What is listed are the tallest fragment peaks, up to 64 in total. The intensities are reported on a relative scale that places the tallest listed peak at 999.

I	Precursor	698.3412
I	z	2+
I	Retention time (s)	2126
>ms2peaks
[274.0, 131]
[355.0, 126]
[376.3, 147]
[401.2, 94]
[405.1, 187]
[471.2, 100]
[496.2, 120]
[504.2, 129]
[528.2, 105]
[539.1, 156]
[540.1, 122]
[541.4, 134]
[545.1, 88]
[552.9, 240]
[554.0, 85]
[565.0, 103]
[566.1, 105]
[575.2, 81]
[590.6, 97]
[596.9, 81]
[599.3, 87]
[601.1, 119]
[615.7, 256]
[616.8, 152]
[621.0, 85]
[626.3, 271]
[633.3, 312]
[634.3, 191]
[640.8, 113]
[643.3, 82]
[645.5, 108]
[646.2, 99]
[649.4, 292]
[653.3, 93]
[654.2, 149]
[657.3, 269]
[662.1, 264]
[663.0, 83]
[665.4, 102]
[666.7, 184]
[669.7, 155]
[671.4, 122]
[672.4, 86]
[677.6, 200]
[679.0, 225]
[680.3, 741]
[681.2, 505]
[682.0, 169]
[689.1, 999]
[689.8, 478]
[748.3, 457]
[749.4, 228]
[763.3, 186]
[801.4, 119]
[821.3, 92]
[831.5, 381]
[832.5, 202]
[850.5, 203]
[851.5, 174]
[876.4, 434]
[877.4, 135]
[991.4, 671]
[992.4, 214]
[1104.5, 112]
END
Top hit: GSFLDKDEVTER
Probability correct: 0.99
Molecular formula: C59H94N16O23; Matched intensity: 37%; Neutral mass: 1394.668 Da
Ions assigned: 504.2 (y4); 633.3 (y5); 748.3 (y6); 876.4 (y7); 991.4 (y8); 1104.5 (y9); 552.9 (y9^2+); 626.3 (y10^2+); 763.3 (b7); 274.0 (b3-H2O); 405.1 (y3 or b4); 496.2 (y8^2+ or b9^2+); 689.1 (prec-H2O^2+); 749.4 (y6 isotope); 877.4 (y7 isotope); 992.4 (y8 isotope)

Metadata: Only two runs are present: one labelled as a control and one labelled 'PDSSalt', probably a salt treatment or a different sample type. Protease: trypsin. Dissociation method: CID. The fragment scans are low resolution (about ±0.5 m/z).